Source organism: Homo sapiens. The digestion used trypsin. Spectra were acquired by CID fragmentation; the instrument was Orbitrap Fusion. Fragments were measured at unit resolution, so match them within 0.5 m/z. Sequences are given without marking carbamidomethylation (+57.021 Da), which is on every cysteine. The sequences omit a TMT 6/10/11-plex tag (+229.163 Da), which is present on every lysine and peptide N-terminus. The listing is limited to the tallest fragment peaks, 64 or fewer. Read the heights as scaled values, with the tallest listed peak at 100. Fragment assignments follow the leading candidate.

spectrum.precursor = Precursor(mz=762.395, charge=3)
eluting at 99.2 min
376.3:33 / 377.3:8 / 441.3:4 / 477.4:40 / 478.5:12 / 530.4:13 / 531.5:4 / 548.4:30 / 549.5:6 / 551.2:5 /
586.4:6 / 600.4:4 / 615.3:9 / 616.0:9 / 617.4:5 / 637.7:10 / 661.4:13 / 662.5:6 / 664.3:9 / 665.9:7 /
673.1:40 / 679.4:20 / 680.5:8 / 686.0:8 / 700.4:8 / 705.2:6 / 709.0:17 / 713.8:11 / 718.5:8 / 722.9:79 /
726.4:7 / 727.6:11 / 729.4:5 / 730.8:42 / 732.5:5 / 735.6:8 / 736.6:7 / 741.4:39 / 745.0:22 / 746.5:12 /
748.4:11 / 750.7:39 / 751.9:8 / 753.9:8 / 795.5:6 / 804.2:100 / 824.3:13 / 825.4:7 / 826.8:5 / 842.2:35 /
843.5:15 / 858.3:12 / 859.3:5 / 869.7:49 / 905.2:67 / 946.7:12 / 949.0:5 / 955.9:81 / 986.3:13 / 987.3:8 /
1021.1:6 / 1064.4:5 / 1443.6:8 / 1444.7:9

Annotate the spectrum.
b12++ 804.2; b15++ 955.9; b14++ 905.2; b13++ 869.7; y2 477.4; b10++ 673.1; y5 842.2; y1 376.3; y3 548.4; y4 679.4; y4-H2O 661.4; y5-H2O 824.3; b7 986.3; b15-H2O++ 946.7; b6 858.3; y2 13C 478.5; b9++ 615.3; y4 13C 680.5; y1 13C 377.3; b7 13C 987.3; b11 1443.6; y3 13C 549.5; y4-H2O 13C 662.5; b6 13C 859.3; b4 617.4

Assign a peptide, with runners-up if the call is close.
CGGLQLQNEDVYMATK
Match probability: 0.99

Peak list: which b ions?
b4, b6, b7, b9, b10, b11, b12, b13, b14 and b15.

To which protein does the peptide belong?
Mitochondrial 10-formyltetrahydrofolate dehydrogenase (ALDH1L2, Q3SY69), residues 389 to 404.